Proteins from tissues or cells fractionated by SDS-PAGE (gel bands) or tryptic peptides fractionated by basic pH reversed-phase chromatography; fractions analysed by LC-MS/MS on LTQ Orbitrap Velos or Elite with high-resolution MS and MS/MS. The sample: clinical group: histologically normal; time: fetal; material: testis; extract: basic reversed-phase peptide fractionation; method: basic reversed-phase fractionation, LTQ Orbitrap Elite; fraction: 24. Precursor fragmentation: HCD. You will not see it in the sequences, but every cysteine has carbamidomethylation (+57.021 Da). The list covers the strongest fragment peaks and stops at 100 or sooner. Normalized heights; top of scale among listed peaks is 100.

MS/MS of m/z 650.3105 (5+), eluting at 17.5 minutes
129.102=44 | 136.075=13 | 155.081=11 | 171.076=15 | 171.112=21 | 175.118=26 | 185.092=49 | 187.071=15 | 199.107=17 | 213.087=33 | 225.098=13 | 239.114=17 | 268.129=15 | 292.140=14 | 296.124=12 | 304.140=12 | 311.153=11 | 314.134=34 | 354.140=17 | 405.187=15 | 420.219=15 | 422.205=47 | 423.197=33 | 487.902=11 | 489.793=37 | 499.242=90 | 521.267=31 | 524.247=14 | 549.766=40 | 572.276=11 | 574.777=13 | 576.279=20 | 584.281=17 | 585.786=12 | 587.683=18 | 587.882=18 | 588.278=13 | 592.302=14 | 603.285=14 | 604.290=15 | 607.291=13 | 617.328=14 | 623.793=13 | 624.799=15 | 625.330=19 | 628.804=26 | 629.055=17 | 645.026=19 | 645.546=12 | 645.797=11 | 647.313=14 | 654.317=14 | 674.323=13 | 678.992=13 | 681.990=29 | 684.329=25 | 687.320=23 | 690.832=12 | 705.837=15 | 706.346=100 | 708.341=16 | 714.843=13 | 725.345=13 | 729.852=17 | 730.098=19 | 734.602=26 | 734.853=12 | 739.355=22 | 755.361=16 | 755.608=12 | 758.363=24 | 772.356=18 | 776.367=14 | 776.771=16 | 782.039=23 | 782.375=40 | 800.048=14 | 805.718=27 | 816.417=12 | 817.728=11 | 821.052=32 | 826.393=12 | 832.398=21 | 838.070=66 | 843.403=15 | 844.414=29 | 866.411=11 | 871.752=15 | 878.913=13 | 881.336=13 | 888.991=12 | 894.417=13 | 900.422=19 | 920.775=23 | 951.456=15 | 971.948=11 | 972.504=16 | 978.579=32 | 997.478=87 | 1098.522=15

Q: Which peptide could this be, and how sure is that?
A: DPTPSHTPAGAATPGRGDTPGHATPGHGGATSSAR (prob. 0.99)

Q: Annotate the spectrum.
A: 175.118 y_1, 185.092 a_2, 213.087 b_2, 292.140 int. PGH, 296.124 b_3-H2O, 314.134 b_3, 420.219 y_4, 422.205 y_9++, 423.197 int. TPSH, 499.242 y_11++, 521.267 y_5, 549.766 y_12++, 576.279 y_13-H2O++, 584.281 int. PGRGDT, 587.683 y_32^5, 587.882 y_32^5 M+1, 592.302 y_6, 681.990 y_22+++, 706.346 y_8, 739.355 y_24+++, 782.039 y_26+++, 782.375 y_26+++ M+1, 805.718 y_27+++, 838.070 y_28+++, 843.403 y_9, 871.752 y_29+++, 894.417 b_19++, 900.422 y_10, 997.478 y_11, 1098.522 y_12